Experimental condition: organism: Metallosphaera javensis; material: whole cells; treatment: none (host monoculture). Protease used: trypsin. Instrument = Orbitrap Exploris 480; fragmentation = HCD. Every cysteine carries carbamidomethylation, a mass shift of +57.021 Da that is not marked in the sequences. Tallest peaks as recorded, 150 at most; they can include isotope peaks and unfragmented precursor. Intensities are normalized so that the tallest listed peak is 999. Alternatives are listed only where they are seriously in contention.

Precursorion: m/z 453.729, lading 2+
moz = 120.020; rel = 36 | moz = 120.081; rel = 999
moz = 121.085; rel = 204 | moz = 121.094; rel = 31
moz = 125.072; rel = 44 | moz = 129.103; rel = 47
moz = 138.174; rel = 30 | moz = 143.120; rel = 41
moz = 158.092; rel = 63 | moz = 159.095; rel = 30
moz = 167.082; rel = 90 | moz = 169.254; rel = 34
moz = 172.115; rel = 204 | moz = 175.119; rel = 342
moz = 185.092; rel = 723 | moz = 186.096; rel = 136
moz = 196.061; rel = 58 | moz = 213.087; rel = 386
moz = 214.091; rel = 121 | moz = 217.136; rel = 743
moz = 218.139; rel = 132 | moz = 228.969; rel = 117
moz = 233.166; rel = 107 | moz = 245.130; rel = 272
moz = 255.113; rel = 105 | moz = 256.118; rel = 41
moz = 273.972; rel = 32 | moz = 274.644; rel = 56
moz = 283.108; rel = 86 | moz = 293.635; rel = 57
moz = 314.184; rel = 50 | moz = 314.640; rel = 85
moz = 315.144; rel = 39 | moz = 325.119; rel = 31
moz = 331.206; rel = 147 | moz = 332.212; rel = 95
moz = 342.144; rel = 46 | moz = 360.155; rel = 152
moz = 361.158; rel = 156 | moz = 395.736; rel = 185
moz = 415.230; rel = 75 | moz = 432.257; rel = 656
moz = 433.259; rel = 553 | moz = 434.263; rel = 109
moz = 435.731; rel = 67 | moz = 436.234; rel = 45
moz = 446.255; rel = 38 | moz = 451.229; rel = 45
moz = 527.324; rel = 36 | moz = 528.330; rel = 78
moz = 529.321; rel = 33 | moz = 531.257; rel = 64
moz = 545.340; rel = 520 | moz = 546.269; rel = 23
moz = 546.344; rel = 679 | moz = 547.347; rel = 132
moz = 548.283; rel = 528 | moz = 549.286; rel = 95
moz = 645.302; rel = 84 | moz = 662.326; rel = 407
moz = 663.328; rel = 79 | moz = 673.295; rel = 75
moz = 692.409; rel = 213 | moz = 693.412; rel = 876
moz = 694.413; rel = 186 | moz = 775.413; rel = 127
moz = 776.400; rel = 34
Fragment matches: Imm-F (120.081); Imm-F isotope (121.085); y1-NH3 (158.092); y1 (175.119); a2 (217.136); a2 isotope (218.139); b2 (245.130); y4++ (274.644); b3-NH3 (342.144); y3 (451.229); y4-NH3 (531.257); y4 (548.283); y4 isotope (549.286); y5-NH3 (645.302); y5 (662.326); y5 isotope (663.328); y6 (775.413)
Rank 1: MLNPFER (confident, 99%)
Modifications: none; Molecular formula: C40H63N11O11S; Matched intensity: 35%; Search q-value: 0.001; Neutral mass: 905.443 Da